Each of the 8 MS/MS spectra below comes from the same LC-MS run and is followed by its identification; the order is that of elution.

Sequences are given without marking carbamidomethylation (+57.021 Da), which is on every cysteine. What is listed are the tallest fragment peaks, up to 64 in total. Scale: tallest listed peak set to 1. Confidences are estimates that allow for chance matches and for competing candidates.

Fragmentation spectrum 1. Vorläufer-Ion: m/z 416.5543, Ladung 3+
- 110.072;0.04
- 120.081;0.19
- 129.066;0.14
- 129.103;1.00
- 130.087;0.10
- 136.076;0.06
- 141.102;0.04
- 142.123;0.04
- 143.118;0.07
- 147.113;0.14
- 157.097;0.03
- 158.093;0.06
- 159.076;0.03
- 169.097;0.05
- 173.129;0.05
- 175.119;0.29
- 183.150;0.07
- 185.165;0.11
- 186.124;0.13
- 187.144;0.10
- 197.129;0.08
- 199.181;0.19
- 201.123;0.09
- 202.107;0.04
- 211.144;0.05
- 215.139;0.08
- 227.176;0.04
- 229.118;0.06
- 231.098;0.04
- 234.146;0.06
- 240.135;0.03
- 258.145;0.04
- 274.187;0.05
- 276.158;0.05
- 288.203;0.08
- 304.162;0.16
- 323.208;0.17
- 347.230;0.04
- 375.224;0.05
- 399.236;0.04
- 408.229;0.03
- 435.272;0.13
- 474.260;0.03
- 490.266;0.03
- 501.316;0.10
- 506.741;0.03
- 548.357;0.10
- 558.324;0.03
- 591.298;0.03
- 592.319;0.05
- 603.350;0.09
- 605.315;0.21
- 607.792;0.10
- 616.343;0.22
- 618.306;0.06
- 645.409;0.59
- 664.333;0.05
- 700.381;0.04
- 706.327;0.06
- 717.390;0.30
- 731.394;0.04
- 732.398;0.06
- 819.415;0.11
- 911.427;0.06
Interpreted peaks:
mz,ion
147.11,y1 +K
234.15,y2 +S
347.23,y3 +L
591.30,y5 +ED
706.33,y6 +D
819.42,y7 +L
474.26,y8++ +K
129.07,b2 +GA
129.10,y1-H2O
130.09,y1-NH3
Peptide matches:
- GAATKLDEDLSK (fairly confident)
Chemical formula: C52H90N14O21
Backbone bonds with an ion: 8 of 11
Protein: Uncharacterized protein (GEV33_001392, A0A8J6HV40)

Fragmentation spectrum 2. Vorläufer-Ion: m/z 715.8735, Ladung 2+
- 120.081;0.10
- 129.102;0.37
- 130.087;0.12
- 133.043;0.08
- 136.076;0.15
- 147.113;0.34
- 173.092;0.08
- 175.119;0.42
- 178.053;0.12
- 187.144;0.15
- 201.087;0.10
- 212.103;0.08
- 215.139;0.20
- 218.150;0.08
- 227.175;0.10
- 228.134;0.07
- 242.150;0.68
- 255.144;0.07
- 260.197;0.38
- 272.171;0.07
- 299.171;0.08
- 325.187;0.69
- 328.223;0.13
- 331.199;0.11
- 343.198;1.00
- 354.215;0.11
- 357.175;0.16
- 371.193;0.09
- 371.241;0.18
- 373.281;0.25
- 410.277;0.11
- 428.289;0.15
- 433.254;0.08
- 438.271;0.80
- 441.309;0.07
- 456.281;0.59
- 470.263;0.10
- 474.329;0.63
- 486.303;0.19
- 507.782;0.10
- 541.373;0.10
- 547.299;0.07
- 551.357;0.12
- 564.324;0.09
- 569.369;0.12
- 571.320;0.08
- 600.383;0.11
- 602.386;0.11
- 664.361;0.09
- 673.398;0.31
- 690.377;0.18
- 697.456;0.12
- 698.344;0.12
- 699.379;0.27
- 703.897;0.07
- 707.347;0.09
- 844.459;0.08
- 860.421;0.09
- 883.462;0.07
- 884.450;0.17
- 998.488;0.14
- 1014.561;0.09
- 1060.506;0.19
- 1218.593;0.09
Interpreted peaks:
mz,ion
175.12,y1 +R
371.24,y3 +PV
571.32,y5 +AE
884.45,y8 +PSE
998.49,y9 +N
433.25,b3 +IYR
547.30,b4 +N
860.42,b7 +PSE
1060.51,b9 +AE
354.22,y3-NH3
136.08,imm Y
Peptide matches:
- IYRNPSEAEPVR (fairly confident)
Chemical formula: C62H99N19O20
Backbone bonds with an ion: 5 of 11

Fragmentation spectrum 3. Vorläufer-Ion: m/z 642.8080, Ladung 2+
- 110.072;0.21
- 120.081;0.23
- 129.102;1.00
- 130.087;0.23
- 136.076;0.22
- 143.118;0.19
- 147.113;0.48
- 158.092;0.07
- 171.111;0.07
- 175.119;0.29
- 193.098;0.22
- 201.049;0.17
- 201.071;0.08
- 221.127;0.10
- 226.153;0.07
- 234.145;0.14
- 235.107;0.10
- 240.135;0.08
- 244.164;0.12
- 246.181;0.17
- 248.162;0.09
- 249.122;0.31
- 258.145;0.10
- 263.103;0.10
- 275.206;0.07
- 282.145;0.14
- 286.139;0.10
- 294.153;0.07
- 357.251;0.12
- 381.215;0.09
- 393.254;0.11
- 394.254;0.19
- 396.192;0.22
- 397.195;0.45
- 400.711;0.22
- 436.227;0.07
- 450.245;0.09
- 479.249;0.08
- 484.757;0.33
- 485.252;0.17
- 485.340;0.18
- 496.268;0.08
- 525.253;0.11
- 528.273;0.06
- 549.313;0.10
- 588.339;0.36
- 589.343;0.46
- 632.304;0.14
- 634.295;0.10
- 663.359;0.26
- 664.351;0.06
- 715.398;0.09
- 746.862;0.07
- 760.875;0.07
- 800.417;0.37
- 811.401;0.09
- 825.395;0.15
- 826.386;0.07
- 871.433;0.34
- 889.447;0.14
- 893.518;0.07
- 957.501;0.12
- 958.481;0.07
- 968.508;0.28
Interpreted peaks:
mz,ion
175.12,y1 +R
450.25,y4 +AGF
549.31,y5 +V
663.36,y6 +N
800.42,y7 +H
400.71,y7++
436.23,y8++ +A
968.51,y9 +P
484.76,y9++
158.09,y1-NH3
634.30,prec-NH3++
110.07,imm H
120.08,imm F
Peptide matches:
- DSNPAHNVAGFR (confident)
Chemical formula: C54H81N19O18
Backbone bonds with an ion: 7 of 11

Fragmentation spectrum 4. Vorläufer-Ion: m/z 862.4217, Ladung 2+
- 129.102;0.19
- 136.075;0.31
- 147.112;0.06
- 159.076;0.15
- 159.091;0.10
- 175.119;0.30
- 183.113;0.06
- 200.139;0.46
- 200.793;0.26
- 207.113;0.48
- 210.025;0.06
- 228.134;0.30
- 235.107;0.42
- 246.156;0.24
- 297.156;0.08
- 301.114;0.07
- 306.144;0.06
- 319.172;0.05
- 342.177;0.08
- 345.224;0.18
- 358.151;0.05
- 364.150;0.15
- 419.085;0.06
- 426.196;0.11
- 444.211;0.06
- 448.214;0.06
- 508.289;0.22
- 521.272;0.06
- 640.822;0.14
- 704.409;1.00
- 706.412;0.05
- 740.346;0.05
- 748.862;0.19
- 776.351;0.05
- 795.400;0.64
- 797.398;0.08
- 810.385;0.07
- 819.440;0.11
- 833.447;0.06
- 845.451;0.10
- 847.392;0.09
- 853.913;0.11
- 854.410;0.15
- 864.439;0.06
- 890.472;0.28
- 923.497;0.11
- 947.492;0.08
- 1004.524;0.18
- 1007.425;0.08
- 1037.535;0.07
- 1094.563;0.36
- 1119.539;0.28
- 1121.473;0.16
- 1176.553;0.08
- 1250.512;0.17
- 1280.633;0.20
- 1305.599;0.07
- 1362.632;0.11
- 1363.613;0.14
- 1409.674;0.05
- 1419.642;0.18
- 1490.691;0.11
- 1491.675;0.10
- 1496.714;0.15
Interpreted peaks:
mz,ion
175.12,y1 +R
795.40,y7
923.50,y8 +K
1037.54,y9 +N
1094.56,y10 +G
1280.63,y11 +W
640.82,y11++
1409.67,y12 +E
1496.71,y13 +S
748.86,y13++
228.13,b2 +NI
444.21,b4 +SE
740.35,y13-NH3++
297.16,b3-H2O
426.20,b4-H2O
200.14,a2
853.91,prec-NH3++
358.15,int(WGN)
159.09,imm W
854.41,prec-NH3++ isotope
Peptide matches:
- NISEWGNKPTSSTFR (confident)
Chemical formula: C75H114N22O25
Backbone bonds with an ion: 8 of 14
Protein: Uncharacterized protein (GEV33_010353, A0A8J6H5U9)

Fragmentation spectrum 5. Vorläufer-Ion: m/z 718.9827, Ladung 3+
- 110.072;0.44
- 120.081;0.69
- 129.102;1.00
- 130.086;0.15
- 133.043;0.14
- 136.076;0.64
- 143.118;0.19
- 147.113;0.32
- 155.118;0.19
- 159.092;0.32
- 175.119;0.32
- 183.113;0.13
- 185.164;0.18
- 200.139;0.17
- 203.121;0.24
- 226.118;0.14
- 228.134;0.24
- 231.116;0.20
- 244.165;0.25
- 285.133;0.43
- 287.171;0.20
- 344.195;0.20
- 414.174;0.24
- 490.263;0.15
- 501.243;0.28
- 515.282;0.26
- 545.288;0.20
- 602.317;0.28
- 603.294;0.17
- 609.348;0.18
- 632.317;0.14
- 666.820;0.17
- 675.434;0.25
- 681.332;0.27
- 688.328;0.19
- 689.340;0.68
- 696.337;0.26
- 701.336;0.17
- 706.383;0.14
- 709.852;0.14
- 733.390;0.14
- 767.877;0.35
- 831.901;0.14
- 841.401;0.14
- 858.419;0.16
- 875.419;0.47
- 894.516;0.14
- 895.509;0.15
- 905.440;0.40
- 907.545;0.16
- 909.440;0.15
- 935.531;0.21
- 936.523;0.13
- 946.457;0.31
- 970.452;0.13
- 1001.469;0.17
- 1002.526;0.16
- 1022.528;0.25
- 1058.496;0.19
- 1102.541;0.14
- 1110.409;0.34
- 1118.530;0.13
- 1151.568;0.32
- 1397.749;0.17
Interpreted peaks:
mz,ion
175.12,y1 +R
545.29,y4 +PCI
632.32,y5 +S
689.34,y6 +G
875.42,y7 +W
946.46,y8 +A
1102.54,y10 +GV
1110.41,b9
133.04,imm C(cam)
159.09,imm W
Peptide matches:
- RSECCCSIGVAWGSPCIR (fairly confident)
Chemical formula: C86H139N29O28S4
Backbone bonds with an ion: 8 of 17
Protein: Fibrillin-2 (GEV33_003318, A0A8J6LHX6)

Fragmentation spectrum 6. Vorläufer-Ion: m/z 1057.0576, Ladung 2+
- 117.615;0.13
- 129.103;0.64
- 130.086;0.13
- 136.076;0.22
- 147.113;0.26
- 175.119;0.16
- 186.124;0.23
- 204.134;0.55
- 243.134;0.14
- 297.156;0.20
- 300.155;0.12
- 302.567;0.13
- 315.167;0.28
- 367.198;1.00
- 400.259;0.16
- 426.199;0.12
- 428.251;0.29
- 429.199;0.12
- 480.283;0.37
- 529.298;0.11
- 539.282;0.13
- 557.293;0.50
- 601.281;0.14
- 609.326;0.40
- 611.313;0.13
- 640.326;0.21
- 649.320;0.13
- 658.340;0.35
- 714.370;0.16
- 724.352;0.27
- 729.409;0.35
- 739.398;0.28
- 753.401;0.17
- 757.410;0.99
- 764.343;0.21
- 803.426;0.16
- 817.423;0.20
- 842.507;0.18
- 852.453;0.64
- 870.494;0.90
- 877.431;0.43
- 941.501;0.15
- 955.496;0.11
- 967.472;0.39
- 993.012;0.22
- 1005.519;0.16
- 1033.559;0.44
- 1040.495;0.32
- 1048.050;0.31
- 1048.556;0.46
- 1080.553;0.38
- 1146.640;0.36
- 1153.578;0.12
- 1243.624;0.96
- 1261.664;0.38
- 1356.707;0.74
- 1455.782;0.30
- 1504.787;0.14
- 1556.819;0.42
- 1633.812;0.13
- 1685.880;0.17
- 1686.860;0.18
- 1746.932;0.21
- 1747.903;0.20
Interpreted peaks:
mz,ion
147.11,y1 +K
204.13,y2 +G
367.20,y3 +Y
480.28,y4 +L
609.33,y5 +E
724.35,y6 +D
852.45,y7 +K
967.47,y8 +D
1080.55,y9 +L
1243.62,y10 +Y
1356.71,y11 +I
1455.78,y12 +V
1556.82,y13 +T
1685.88,y14 +E
993.01,y17++ +GEL
186.12,b2 +KG
315.17,b3 +E
428.25,b4 +L
557.29,b5 +E
658.34,b6 +T
757.41,b7 +V
870.49,b8 +I
1033.56,b9 +Y
1146.64,b10 +L
1261.66,b11 +D
1504.79,b13 +KD
817.42,b14++ +E
1746.93,b15 +L
955.50,b16++ +Y
129.10,y1-H2O
130.09,y1-NH3
297.16,b3-H2O
539.28,b5-H2O
640.33,b6-H2O
739.40,b7-H2O
400.26,a4
529.30,a5
1048.05,prec-H2O++
1048.56,prec-NH3++
243.13,int(EL)
300.16,int(GEL)
429.20,int(GELE)
136.08,imm Y
Peptide matches:
- KGELETVIYLDKDELYGK (confident)
Chemical formula: C96H153N21O32
Backbone bonds with an ion: 17 of 17

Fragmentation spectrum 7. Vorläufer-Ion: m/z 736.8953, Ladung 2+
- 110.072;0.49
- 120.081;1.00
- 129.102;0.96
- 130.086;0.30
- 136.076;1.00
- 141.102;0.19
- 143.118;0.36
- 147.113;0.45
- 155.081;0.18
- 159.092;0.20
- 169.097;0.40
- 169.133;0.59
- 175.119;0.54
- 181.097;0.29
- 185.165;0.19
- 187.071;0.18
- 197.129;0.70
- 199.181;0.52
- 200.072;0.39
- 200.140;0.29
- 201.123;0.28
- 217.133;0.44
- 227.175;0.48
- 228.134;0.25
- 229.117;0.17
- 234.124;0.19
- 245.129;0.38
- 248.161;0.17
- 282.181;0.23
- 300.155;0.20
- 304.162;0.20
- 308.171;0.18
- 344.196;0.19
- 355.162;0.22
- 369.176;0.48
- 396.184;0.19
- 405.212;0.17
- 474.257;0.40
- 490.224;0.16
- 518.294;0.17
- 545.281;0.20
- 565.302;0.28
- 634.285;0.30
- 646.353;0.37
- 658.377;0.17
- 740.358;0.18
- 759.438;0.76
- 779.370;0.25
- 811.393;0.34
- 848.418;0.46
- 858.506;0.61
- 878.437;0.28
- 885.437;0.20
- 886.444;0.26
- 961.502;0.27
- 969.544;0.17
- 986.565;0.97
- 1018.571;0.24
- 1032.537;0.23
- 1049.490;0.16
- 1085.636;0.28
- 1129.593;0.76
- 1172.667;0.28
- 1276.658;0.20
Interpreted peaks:
mz,ion
147.11,y1 +K
248.16,y2 +T
474.26,y4 +PE
634.29,y5 +C
848.42,y7 +TI
961.50,y8 +I
1032.54,y9 +A
1129.59,y10 +P
565.30,y10++
1276.66,y11 +F
197.13,b2 +VP
344.20,b3 +F
129.10,y1-H2O
130.09,y1-NH3
169.13,a2
282.18,int(PAI)
120.08,imm F
Peptide matches:
- VPFPAITICPETK (confident)
Chemical formula: C68H109N15O19S
Backbone bonds with an ion: 9 of 12
Protein: Pickpocket protein 28 (GEV33_002644, A0A8J6LIL1)

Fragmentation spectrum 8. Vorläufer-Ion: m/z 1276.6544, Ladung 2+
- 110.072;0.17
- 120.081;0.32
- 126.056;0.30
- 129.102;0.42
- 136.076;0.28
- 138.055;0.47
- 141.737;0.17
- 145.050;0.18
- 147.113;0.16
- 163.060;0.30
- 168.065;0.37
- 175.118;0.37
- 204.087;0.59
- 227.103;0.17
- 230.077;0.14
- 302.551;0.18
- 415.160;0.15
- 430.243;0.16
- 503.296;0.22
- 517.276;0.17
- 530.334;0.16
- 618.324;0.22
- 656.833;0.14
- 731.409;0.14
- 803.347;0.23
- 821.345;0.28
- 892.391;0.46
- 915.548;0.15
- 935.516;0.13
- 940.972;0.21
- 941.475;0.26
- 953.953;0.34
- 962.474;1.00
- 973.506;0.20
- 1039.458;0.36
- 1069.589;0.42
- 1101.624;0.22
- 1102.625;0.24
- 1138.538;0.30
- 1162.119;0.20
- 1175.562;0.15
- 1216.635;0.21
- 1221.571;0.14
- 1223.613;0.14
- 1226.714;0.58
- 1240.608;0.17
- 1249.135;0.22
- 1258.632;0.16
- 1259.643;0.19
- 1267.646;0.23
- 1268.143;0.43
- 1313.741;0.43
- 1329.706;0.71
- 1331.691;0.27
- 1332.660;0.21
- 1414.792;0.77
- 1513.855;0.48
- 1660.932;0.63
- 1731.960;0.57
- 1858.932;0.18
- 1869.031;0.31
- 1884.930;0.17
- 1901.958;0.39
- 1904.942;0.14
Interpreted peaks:
mz,ion
175.12,y1 +R
503.30,y5
1226.71,y12
1313.74,y13 +S
1414.79,y14 +T
1513.86,y15 +V
1660.93,y16 +F
1731.96,y17 +A
1869.03,y18 +H
1069.59,y21++ +PAT
1162.12,y23++ +AN
230.08,b2 +ND
415.16,b4 +AN
821.35,b8
892.39,b9 +A
1039.46,b10 +F
1138.54,b11 +V
803.35,b8-H2O
1221.57,b12-H2O
1267.65,prec-H2O++
1268.14,prec-NH3++
227.10,int(PE)
110.07,imm H
120.08,imm F
Peptide matches:
- NDANPATHAFVTSPELVTALSIAGR (fairly confident)
Chemical formula: C111H178N32O37
Backbone bonds with an ion: 11 of 24
Protein: Citrate hydro-lyase (GEV33_003536, A0A8J6HPP6)

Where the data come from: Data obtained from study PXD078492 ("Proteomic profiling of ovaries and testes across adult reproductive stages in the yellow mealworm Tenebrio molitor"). Source organism: Tenebrio molitor. Gonad proteins digested to peptides; EASY-nLC 1200 with C18 trap and 15 cm analytical column, 120-min gradient, Q Exactive HF, data-dependent acquisition. Enzyme: trypsin. Measured on Q Exactive HF (HCD).